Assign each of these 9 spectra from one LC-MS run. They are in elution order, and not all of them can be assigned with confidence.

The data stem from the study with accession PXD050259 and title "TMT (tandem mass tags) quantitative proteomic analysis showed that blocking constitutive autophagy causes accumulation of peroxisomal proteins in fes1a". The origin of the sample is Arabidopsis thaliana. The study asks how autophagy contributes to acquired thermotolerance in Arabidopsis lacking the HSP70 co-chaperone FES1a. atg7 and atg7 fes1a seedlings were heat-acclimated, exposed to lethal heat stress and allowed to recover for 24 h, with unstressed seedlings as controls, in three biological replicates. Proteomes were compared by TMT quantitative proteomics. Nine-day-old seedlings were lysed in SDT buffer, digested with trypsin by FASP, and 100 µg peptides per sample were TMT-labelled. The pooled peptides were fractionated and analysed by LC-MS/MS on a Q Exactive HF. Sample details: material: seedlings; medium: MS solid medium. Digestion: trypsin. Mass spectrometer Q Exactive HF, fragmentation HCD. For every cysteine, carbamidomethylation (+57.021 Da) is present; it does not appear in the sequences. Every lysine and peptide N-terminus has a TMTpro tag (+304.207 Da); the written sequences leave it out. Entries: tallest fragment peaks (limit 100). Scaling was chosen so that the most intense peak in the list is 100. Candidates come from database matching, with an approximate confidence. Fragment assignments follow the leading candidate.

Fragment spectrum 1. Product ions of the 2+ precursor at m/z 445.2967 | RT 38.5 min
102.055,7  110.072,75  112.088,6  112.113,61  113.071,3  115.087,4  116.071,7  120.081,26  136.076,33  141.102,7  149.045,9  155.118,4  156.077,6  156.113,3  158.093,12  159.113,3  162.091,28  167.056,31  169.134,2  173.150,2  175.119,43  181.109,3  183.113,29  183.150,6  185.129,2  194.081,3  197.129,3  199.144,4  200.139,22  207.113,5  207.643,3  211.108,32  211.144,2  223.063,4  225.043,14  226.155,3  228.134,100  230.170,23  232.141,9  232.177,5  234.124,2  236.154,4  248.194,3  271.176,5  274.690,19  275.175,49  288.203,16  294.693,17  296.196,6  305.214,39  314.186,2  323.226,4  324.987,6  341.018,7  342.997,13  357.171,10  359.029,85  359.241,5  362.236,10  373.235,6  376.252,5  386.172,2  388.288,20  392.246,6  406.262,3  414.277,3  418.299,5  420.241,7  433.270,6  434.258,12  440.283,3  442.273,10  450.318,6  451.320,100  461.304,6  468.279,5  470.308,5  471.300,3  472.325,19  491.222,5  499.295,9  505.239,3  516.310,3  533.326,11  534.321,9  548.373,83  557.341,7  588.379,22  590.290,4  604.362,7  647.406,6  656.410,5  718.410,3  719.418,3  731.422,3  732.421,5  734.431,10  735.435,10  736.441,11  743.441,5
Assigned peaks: -
ID: no confident match

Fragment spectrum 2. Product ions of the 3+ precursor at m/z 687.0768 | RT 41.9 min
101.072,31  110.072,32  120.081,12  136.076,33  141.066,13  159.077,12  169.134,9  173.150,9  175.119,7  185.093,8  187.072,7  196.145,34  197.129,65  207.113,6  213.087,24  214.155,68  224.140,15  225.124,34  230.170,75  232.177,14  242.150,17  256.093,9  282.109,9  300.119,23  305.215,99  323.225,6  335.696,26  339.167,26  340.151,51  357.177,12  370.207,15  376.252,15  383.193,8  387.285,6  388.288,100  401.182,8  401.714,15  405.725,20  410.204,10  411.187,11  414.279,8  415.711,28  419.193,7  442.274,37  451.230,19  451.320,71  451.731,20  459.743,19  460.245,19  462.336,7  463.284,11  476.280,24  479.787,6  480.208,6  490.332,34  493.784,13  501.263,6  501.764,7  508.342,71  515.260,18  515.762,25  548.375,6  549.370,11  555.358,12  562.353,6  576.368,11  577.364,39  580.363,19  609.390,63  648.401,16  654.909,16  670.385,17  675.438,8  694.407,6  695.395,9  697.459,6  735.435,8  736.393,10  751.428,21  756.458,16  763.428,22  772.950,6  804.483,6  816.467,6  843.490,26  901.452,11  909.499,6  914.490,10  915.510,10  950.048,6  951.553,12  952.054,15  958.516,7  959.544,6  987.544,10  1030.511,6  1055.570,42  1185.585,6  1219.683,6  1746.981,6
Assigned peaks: 101.072 [imm Q], 305.215 [intact tag], 376.252 [b1], 451.320 [y1], 463.284 [b2], 548.375 [a3], 562.353 [y2-18], 576.368 [b3], 580.363 [y2], 675.438 [b4], 695.395 [y3], 804.483 [b5], 915.510 [b6-17]
ID: ASIVEQKDEK, probable, 90%
Share of listed intensity explained: 15%
Backbone bonds with an ion: 8 of 9
Order taken from the database: Q6-K7
Likely interfering peptide: HIDCAQIYGNEK [z=3] - 555.358 [b2], 670.385 [b3], 694.407 [y3], 751.428 [y4], 901.452 [b5], 914.490 [y5]

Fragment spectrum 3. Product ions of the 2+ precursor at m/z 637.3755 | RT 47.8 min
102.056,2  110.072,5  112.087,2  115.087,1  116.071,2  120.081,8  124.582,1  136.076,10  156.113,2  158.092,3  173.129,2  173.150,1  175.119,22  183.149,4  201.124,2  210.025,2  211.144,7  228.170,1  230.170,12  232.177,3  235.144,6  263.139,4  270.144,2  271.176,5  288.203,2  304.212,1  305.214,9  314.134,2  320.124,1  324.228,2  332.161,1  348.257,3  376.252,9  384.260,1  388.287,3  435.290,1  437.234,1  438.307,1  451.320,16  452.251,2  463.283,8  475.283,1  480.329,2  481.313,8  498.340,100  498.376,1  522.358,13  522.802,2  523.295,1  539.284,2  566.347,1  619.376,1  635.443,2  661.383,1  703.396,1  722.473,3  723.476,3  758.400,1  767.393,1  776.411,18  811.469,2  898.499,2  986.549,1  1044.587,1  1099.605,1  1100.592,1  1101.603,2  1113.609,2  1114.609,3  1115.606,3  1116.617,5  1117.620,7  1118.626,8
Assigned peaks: 112.087 [imm R-17], 158.092 [y1-17], 175.119 [y1], 183.149 [PL-28 internal], 211.144 [PL internal], 271.176 [y2-17], 288.203 [y2], 305.214 [intact tag], 314.134 [PTD internal], 324.228 [PLL internal], 348.257 [a1], 376.252 [b1], 384.260 [y3-17], 435.290 [a2], 463.283 [b2], 480.329 [y4-18], 481.313 [y4-17], 498.340 [y4], 661.383 [b4], 758.400 [b5-18], 776.411 [b5], 811.469 [y7], 898.499 [y8], 986.549 [b7]
ID: ASPTDPLLR, probable, 90%
Share of listed intensity explained: 57%
Backbone bonds with an ion: 6 of 8
Order taken from the database: P3-T4, P6-L7

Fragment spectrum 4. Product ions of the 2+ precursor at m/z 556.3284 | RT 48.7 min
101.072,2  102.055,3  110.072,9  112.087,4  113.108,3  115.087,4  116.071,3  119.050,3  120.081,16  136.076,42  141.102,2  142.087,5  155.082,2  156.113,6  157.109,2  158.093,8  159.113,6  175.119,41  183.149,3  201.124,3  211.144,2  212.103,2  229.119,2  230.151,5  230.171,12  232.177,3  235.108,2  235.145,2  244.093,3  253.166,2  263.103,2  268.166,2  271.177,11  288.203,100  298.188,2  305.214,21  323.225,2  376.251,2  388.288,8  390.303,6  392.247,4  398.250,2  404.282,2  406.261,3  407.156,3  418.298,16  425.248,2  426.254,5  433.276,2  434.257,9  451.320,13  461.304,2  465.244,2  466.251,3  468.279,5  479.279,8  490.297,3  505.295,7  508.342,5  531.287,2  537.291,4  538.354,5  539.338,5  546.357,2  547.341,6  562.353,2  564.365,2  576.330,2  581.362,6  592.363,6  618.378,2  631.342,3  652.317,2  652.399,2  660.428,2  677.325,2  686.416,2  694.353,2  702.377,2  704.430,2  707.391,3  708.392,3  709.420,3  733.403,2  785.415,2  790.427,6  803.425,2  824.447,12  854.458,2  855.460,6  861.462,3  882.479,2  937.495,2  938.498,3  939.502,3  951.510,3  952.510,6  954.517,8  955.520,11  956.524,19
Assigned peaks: 112.087 [imm R-17], 136.076 [imm Y], 157.109 [y1-18], 158.093 [y1-17], 175.119 [y1], 201.124 [DL-28 internal], 229.119 [DL internal], 235.108 [YA internal], 244.093 [AGD internal], 271.177 [y2-17], 288.203 [y2], 305.214 [intact tag], 390.303 [a1], 407.156 [YAGD internal], 418.298 [b1], 531.287 [y5], 581.362 [b2], 652.399 [b3], 677.325 [y6-17], 694.353 [y6], 709.420 [b4], 824.447 [b5]
ID: LYAGDLR, favoured, 75%

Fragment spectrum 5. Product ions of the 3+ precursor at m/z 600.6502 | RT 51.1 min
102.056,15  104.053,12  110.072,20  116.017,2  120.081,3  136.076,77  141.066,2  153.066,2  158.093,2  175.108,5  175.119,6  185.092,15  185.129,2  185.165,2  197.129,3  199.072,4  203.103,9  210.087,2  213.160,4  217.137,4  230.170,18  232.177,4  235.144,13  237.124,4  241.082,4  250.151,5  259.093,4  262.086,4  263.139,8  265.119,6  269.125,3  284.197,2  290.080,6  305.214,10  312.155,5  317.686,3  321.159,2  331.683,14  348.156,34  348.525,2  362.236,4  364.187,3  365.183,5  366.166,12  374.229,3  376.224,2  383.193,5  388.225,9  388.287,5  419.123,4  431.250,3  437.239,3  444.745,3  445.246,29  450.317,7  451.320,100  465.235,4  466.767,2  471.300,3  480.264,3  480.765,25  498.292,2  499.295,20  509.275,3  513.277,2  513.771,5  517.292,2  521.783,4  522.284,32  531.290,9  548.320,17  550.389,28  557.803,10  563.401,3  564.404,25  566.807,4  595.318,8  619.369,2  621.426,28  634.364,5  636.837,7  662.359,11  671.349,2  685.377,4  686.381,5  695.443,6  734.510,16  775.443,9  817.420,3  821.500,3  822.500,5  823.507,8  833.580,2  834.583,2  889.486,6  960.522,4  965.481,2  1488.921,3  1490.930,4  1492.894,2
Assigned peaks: -
ID: unassigned
Some peaks fit a peptide that may have been co-isolated: GHYLNATAGTCEEMIK [z=4] - 451.320 [y1], 499.295 [b2], 564.404 [y2], 662.359 [b3], 695.443 [y3], 775.443 [b4], 889.486 [b5], 960.522 [b6]

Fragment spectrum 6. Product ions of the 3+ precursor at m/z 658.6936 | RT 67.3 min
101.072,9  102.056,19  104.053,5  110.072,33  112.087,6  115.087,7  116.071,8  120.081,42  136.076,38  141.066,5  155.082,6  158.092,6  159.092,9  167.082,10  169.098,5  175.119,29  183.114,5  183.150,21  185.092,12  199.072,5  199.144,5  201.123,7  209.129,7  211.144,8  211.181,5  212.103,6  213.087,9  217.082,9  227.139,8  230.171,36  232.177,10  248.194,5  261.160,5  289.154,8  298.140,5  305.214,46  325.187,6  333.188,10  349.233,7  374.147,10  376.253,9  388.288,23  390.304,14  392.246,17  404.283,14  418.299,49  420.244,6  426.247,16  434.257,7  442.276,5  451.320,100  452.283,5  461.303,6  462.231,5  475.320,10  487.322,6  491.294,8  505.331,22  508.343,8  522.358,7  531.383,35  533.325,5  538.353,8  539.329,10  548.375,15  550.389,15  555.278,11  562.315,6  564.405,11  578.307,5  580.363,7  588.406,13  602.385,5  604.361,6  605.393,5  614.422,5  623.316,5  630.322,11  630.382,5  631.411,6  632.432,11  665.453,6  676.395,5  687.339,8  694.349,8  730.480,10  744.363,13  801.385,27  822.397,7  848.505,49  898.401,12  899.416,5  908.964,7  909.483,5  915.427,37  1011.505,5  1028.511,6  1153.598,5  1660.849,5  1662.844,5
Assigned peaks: -
ID: unidentified

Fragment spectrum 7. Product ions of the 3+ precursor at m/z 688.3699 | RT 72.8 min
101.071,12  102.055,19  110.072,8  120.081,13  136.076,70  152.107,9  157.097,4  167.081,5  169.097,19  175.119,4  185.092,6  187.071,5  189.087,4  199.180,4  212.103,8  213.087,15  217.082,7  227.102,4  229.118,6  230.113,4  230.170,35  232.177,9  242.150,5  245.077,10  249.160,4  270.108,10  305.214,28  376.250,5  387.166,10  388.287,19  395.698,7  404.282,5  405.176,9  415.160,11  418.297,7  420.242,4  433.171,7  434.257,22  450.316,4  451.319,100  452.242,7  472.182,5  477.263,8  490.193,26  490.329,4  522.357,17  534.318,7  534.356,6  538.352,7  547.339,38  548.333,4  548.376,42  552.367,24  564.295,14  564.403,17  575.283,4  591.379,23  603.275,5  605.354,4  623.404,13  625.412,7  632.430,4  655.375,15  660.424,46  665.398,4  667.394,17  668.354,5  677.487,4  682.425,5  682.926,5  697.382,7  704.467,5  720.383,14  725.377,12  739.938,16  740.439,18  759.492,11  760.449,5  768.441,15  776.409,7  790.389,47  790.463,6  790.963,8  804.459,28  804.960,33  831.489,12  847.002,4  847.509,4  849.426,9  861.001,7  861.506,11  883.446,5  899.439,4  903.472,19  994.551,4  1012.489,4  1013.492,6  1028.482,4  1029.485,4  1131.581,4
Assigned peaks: -
ID: unidentified

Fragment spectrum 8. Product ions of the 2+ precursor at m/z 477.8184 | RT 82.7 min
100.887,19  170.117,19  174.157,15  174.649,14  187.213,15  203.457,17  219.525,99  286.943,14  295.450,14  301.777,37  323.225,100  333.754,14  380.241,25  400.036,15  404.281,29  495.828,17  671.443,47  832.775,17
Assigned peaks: -
ID: unidentified

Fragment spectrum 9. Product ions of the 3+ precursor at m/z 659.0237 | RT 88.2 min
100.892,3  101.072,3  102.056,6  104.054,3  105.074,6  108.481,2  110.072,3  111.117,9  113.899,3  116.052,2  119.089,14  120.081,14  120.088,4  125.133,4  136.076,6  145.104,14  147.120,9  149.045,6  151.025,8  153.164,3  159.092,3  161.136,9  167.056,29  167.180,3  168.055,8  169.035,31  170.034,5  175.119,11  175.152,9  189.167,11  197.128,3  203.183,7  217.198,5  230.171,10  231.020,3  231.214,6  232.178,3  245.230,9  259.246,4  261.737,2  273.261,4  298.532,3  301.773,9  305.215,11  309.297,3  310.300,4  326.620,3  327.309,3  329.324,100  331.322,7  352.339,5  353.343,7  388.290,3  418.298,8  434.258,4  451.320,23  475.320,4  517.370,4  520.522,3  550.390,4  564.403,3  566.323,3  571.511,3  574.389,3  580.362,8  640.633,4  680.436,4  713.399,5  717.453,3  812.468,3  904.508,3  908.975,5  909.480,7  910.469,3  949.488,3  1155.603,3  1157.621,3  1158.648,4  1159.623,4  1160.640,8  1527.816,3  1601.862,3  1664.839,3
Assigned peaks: -
ID: no reliable match